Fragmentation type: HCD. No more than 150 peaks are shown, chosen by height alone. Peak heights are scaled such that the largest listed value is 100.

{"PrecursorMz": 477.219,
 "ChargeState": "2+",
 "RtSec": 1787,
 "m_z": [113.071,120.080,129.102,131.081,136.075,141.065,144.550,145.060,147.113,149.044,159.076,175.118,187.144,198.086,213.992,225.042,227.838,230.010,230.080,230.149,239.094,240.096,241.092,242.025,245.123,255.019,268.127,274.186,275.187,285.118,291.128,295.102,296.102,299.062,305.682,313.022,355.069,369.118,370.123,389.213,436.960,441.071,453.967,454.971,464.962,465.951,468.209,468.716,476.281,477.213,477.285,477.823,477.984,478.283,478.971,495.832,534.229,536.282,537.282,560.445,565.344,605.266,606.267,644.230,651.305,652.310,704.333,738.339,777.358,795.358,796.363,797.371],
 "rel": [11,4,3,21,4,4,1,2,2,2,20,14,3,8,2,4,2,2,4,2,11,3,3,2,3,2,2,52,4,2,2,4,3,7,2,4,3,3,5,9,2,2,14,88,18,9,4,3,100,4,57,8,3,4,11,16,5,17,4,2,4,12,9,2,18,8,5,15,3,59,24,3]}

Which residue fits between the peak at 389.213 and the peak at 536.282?
The gap equals 147.069 and corresponds to phenylalanine (F), which has a residue mass of 147.068.

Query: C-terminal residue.
Residue: arginine (R).

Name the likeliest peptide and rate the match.
- GTGSDFDVR: high

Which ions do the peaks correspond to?
m/z 120.08: imm(F)
m/z 131.08: a2+
m/z 141.07: b2-H2O+
m/z 145.06: int(GS)
m/z 159.08: b2+
m/z 175.12: y1+
m/z 198.09: b3-H2O+
m/z 274.19: y2+
m/z 275.19: y2+ M+1
m/z 285.12: b4-H2O+
m/z 389.21: y3+
m/z 468.21: precursor-H2O++
m/z 536.28: y4+
m/z 537.28: y4+ M+1
m/z 651.31: y5+
m/z 652.31: y5+ M+1
m/z 738.34: y6+
m/z 795.36: y7+
m/z 796.36: y7+ M+1
m/z 797.37: y7+ M+2

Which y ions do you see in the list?
y1, y2, y3, y4, y5, y6 and y7.

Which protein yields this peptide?
SLIT and NTRK-like protein 4 (SLITRK4, Q8IW52), residues 265 to 273.

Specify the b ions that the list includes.
b2.